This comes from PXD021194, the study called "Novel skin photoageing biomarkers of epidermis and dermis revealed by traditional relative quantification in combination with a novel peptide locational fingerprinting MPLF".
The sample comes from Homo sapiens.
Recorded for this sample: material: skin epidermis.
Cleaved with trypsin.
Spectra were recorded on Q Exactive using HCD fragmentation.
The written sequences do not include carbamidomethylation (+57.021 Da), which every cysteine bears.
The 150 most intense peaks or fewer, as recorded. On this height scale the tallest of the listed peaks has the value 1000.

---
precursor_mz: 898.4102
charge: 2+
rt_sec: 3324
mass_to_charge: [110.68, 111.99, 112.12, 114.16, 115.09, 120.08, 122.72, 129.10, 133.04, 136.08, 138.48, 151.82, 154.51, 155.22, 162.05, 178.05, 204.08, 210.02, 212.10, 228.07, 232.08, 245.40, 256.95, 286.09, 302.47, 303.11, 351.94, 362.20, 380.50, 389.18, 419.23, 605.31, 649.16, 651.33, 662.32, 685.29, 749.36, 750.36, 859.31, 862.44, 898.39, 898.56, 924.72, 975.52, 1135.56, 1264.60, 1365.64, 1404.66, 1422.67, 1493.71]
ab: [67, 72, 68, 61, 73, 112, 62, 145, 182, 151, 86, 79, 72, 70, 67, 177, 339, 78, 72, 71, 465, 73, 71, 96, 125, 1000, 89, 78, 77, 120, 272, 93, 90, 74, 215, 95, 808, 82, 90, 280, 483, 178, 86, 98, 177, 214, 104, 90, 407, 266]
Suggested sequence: CAAAGTECLISGWGNTK (99%)
Mods: only the fixed ones
Molecular formula: C74H118N22O26S2
Share of listed intensity explained: 63%
Bond coverage: 13 of 16
Species: Sus scrofa
Precursor neutral mass: 1794.806 Da
Order taken from the database: C1-A2, N15-K17
Identified fragments:
129.10	y(1)-H2O
133.04	a(1)
204.08	a(2)
232.08	b(2)
303.11	b(3)
362.20	y(3)
419.23	y(4)
605.31	y(5)
662.32	y(6)
749.36	y(7)
750.36	y(7) isotope
862.44	y(8)
975.52	y(9)
1135.56	y(10)
1264.60	y(11)
1365.64	y(12)
1404.66	y(13)-H2O
1422.67	y(13)
1493.71	y(14)